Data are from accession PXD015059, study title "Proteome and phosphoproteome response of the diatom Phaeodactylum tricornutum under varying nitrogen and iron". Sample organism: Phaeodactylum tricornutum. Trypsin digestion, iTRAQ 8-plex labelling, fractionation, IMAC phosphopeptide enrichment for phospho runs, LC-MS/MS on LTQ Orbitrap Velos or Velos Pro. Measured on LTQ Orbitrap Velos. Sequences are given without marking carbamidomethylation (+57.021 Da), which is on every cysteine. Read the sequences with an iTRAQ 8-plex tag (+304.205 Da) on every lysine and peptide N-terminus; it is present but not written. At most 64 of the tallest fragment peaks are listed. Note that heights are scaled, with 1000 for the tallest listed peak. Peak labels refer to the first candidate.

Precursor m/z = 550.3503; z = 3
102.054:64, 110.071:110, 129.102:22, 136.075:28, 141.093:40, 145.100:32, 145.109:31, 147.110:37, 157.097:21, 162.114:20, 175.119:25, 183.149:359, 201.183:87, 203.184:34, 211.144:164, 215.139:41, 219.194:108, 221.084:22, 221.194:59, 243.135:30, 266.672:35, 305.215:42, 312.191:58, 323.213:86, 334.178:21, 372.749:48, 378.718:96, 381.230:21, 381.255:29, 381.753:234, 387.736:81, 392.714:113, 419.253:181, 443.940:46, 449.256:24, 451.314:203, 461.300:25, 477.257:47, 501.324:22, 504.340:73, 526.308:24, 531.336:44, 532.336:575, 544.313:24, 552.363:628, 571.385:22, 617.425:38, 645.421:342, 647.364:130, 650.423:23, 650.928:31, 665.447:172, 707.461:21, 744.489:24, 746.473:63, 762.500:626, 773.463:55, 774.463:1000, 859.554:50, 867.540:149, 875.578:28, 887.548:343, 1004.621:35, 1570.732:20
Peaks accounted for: 102.054 is immonium E | 183.149 is int(LP-28) | 211.144 is int(LP) | 215.139 is int(IT) | 243.135 is int(IE) | 305.215 is intact tag | 312.191 is int(PIT) | 372.749 is y4-18^2+ | 381.753 is y4^2+ | 419.253 is b1 | 451.314 is y1 | 504.340 is a2 | 532.336 is b2 | 552.363 is y2 | 617.425 is a3 | 645.421 is b3 | 665.447 is y3 | 744.489 is y4-18 | 746.473 is a4 | 762.500 is y4 | 774.463 is b4 | 859.554 is a5 | 875.578 is y5 | 887.548 is b5 | 1004.621 is y6
Peptide call: NLIELPITK
Conf.: 0.99
Mods: only the fixed ones
Error: -5.7 ppm
Intensity explained: 74%
Observed mass: 1648.029 Da
Order not fixed by the main ion series: none